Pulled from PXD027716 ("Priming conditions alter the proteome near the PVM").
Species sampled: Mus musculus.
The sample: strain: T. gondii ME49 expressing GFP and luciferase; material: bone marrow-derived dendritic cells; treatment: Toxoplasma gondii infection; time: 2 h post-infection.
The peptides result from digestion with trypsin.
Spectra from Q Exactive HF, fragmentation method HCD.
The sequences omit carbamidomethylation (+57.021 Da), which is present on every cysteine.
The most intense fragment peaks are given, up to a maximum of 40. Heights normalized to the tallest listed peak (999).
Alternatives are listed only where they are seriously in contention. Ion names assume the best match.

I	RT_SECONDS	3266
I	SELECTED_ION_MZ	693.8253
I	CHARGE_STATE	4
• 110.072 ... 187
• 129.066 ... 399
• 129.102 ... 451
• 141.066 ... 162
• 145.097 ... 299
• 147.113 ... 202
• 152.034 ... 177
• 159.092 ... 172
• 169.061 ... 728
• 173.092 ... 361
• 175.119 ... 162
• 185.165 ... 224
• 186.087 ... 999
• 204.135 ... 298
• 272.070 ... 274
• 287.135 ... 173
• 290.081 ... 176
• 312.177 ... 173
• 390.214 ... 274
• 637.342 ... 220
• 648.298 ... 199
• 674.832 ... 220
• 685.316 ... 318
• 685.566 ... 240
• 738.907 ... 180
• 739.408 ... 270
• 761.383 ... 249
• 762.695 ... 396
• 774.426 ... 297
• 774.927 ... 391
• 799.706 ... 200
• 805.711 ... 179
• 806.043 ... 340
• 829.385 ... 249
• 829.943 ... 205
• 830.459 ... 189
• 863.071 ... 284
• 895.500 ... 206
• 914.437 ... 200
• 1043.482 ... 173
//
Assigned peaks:
- imm H, 110.07
- y1-H2O+, 129.10
- int. TA-CO, 145.10
- y1+, 147.11
- imm W, 159.09
- b2-NH3+, 169.06
- int. TA, 173.09
- b2+, 186.09
- y2+, 204.14
- b3+, 287.14
- y3+, 390.21
- y5+, 648.30
- y11++, 674.83
- y6+, 761.38
- y19+++, 762.70
- y20+++, 805.71
- y20+++ iso1, 806.04
- y21+++, 829.39
- y22+++, 863.07
- y15++, 914.44
- y17++, 1043.48
Leading candidate: GQTAESLEEHNLDICADKIEEWGK (firm)
Modified residues: only the fixed ones; Theoretical neutral mass: 2771.2708 Da; Bond coverage: 12 of 23; Protein match: NADPH oxidase 2 (Cybb, Q61093); Position in protein: 230-253